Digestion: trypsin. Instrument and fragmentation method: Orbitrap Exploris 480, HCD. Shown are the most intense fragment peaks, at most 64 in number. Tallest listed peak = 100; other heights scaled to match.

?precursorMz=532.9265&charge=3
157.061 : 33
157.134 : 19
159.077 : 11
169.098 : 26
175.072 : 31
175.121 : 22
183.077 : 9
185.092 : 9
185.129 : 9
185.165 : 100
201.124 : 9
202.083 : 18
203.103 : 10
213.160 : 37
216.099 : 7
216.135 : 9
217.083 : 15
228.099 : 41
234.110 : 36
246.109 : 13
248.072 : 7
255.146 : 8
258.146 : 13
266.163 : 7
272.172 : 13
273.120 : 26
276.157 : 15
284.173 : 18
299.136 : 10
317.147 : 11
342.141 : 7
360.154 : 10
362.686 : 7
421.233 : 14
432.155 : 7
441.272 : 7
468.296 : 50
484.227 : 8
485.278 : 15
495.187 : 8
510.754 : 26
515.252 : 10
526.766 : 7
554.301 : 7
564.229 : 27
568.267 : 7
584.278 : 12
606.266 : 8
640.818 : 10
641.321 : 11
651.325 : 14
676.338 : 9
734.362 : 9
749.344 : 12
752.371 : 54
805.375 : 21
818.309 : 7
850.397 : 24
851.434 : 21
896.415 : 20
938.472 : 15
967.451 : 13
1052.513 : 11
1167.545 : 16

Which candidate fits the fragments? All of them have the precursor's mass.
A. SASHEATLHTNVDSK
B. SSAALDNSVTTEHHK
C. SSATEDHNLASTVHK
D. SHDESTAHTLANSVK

B = SSAALDNSVTTEHHK. Count the b and y ions that match: 3 for A, 15 for B, 4 for C and 0 for D.

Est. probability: 0.99
Peak labels: 157.061 = b2-H2O | 175.072 = b2 | 228.099 = b3-H2O | 246.109 = b3 | 266.163 = y2-H2O | 284.173 = y2 | 299.136 = b4-H2O | 317.147 = b4 | 421.233 = y3 | 526.766 = y9++ | 584.278 = y10++ | 640.818 = y11++ | 641.321 = y11++ M+1 | 651.325 = y5 | 676.338 = y12++ | 734.362 = y6-H2O | 752.371 = y6 | 851.434 = y7 | 938.472 = y8 | 1052.513 = y9 | 1167.545 = y10